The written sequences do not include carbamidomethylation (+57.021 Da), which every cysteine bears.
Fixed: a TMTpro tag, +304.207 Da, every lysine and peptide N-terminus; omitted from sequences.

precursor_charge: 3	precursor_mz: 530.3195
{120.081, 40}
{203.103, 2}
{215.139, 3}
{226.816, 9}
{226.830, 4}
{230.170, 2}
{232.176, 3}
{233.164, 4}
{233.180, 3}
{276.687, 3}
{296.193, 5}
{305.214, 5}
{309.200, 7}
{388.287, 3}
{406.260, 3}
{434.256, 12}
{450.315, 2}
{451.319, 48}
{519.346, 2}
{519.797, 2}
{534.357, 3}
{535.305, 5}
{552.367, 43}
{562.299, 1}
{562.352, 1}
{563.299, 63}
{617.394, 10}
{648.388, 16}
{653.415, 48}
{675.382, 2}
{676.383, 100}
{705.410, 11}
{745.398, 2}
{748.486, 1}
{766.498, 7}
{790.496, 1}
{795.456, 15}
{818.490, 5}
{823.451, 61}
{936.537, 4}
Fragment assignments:
  451.319 y1
  552.367 y2
  276.687 y2²⁺
  653.415 y3
  766.498 y4
  434.256 b1
  563.299 b2
  676.383 b3
  823.451 b4
  936.537 b5
  534.357 y2-H2O
  748.486 y4-H2O
  406.260 a1
  535.305 a2
  648.388 a3
  795.456 a4
  203.103 internal-TT
  215.139 internal-IT
  120.081 F immonium
  305.214 intact tag
Peptide call: EELFITTK
Confidence: very high, 99%
Mods: only the fixed ones | Calculated mass: 1587.9369 Da | Mass error: -0.1 ppm | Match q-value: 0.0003 | Neutral mass: 1587.937 Da

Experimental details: Proteins were subjected to digestion with trypsin. The peptides were measured on Orbitrap Fusion Lumos.